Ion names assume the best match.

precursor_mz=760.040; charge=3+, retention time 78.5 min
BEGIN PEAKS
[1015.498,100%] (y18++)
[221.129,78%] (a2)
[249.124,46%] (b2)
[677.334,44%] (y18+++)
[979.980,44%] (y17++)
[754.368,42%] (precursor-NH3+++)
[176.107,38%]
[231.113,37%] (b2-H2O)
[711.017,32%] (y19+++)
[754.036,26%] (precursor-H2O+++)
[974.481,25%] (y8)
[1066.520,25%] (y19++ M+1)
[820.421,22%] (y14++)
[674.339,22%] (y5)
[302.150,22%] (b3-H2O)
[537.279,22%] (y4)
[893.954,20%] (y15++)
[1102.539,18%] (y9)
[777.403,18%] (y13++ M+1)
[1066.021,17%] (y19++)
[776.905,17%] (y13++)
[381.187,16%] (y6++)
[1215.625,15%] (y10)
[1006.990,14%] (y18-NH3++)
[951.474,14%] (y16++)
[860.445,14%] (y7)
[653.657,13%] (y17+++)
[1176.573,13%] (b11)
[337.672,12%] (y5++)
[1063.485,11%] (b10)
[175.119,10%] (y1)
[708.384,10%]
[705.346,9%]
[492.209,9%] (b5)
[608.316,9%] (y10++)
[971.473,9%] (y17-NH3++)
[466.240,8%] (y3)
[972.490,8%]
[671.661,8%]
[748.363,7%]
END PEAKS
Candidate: FTAGDFSHTVIQNVSHAQYR
Est. probability: 99%
Molecular formula: C101H148N30O31 | Calculated mass: 2277.0927 Da | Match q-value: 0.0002 | Protein match: V-type proton ATPase subunit D (WBGene00104883, A0A2A6BA32) | Residues: 83-102 | Organism: Pristionchus pacificus | Observed mass: 2277.098 Da

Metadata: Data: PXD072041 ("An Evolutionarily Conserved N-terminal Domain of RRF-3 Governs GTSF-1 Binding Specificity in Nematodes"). Species listed for the study: Caenorhabditis briggsae and Pristionchus pacificus. Sample conditions: material: whole animals (gravid adults); genotype: wild type; treatment: IgG control (rabbit IgG); time: adult; extract: immunoprecipitation. Enzymatic digestion was performed using trypsin. Mass spectrometer Q Exactive Plus, fragmentation HCD.